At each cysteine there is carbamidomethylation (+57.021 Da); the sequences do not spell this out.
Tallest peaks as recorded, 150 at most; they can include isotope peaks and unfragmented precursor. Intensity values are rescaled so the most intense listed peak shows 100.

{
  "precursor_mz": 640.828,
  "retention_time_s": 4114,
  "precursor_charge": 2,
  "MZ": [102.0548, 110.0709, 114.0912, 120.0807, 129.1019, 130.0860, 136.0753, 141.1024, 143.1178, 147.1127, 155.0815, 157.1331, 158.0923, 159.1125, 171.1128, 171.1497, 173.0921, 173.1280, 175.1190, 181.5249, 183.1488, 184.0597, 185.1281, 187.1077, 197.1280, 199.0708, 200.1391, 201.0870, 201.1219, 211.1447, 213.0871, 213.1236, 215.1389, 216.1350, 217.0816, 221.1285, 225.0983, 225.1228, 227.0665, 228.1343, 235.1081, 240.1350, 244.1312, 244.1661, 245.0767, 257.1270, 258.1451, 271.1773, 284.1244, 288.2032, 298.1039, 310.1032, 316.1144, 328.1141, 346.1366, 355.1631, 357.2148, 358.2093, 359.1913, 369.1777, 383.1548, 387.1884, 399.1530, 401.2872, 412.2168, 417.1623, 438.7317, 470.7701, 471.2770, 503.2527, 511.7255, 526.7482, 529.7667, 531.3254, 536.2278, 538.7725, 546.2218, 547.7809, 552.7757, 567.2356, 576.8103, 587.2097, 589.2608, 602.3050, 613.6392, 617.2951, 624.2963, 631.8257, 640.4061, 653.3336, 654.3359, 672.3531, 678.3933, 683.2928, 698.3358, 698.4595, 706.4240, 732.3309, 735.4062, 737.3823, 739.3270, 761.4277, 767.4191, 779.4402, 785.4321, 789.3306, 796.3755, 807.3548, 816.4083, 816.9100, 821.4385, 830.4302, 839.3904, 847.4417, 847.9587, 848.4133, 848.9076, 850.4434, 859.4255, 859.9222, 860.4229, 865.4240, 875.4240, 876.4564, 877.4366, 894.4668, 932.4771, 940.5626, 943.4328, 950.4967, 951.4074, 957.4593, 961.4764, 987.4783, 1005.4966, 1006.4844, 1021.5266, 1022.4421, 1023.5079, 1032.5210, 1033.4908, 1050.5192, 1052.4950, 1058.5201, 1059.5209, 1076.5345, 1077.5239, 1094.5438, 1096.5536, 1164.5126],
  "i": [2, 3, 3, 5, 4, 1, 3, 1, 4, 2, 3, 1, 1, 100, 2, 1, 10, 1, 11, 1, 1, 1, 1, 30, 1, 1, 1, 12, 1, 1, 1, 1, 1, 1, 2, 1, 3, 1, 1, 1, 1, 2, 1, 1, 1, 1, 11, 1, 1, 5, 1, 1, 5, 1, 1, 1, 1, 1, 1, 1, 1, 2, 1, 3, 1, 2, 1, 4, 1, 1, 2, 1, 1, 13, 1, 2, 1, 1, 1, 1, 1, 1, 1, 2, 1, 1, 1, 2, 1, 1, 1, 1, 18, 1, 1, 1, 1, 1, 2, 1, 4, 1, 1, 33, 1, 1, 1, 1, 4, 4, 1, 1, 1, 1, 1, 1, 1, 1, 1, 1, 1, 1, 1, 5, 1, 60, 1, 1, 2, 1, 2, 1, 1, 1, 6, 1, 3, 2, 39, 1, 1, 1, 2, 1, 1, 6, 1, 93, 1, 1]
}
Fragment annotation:
102.0548 → Imm-E
136.0753 → Imm-Y
143.1178 → int. VA-CO
158.0923 → y_1-NH3
159.1125 → a_2
171.1128 → int. VA
173.0921 → int. AE-CO
175.1190 → y_1
187.1077 → b_2
199.0708 → int. DT-H2O
200.1391 → int. NI-CO
201.0870 → int. AE
217.0816 → int. DT
227.0665 → int. ED-H2O
228.1343 → int. NI
240.1350 → b_3-H2O
245.0767 → int. ED
258.1451 → b_3
271.1773 → y_2-NH3
288.2032 → y_2
298.1039 → int. AED-H2O
316.1144 → int. AED
359.1913 → a_4
369.1777 → b_4-H2O
387.1884 → b_4
401.2872 → y_3
417.1623 → int. AEDT
438.7317 → y_7-H2O^2
503.2527 → y_8-H2O^2
538.7725 → y_9-H2O^2
547.7809 → y_9^2
631.8257 → prec-H2O^2
678.3933 → y_5
761.4277 → y_6-H2O
779.4402 → y_6
876.4564 → y_7-H2O
877.4366 → y_7-NH3
894.4668 → y_7
1005.4966 → y_8-H2O
1006.4844 → y_8-NH3
1023.5079 → y_8
1076.5345 → y_9-H2O
1077.5239 → y_9-NH3
1094.5438 → y_9
Candidates, best first: {"SVAEDTYNILR": "very high"}
PTMs: none
Chemical formula: C55H89N15O20
Monoisotopic mass: 1279.6408 Da
Bond coverage: 8 of 10
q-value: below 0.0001
Source protein: Outer envelope pore protein 16 (KIW84_057846, A0A9D4X498)
Location: 44-54
Observed mass: 1279.641 Da
Residues whose order the peaks leave open: S1-V2, Y7-N8

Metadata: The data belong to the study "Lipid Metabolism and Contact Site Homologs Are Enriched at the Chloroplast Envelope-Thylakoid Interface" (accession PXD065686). The sample is from Lathyrus oleraceus. Enzymatic digestion was performed using trypsin. Data acquired on Orbitrap Eclipse.